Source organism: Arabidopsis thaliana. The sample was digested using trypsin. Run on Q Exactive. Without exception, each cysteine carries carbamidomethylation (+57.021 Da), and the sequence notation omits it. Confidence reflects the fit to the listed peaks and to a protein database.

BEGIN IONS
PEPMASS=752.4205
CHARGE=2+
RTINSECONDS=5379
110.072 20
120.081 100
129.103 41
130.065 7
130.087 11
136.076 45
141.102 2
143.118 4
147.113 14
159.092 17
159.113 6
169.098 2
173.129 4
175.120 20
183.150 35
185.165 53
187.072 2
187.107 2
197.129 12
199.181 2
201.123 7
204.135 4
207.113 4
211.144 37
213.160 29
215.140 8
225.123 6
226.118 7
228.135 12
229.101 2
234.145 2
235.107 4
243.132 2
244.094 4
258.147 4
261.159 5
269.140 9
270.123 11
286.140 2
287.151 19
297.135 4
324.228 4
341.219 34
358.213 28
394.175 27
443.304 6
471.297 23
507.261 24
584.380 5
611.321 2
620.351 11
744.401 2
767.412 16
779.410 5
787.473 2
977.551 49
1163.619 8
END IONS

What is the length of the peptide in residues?
A total of 12 residues.

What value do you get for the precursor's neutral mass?
Multiplying (m/z − 1.00728) by 2 gives a neutral mass of 1502.826 Da.

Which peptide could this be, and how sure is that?
LVQWPLFLLCSK, confident, 99%

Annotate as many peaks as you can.
147.113 [y1 +K], 234.145 [y2 +S], 394.175 [y3 +C], 507.261 [y4 +L], 767.412 [y6 +FL], 977.551 [y8 +PL], 1163.619 [y9 +W], 213.160 [b2 +LV], 341.219 [b3 +Q], 129.103 [y1-H2O], 130.087 [y1-NH3], 185.165 [a2], 183.150 [int. PL-CO], 211.144 [int. PL], 228.135 [int. VQ], 261.159 [int. LF], 358.213 [int. PLF], 471.297 [int. PLFL], 584.380 [int. PLFLL], 120.081 [immonium F], 159.092 [immonium W]

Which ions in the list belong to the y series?
y1, y2, y3, y4, y6, y8 and y9.